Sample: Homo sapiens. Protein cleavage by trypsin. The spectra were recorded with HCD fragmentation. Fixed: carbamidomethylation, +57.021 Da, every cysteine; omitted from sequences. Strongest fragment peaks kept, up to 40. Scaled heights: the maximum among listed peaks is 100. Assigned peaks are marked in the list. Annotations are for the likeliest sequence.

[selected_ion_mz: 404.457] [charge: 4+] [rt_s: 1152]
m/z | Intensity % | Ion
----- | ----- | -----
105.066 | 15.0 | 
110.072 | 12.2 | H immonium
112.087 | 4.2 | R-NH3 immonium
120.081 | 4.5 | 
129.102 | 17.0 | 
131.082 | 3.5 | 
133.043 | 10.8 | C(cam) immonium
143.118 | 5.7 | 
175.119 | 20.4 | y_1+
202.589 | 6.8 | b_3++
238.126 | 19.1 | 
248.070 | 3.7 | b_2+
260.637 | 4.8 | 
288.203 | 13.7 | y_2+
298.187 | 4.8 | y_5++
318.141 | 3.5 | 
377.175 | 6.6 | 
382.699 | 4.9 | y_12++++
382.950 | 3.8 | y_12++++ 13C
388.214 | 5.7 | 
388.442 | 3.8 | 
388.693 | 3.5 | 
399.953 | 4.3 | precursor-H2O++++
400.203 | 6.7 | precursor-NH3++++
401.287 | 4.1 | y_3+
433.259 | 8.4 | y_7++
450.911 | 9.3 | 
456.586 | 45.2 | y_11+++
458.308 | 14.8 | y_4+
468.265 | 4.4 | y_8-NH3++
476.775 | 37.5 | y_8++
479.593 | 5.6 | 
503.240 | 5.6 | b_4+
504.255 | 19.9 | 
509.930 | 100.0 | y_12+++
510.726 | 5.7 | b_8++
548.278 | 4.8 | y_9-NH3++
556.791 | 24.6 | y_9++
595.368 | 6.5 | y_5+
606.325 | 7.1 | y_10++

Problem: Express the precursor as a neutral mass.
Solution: The calculation (m/z − 1.00728) × 4 returns 1613.799 Da.

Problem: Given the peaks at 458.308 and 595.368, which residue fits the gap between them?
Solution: The two peaks differ by 137.060; this matches histidine (H), residue mass 137.059.

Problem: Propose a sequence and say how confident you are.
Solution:
1. SCRVCSNRHGLIR (0.99)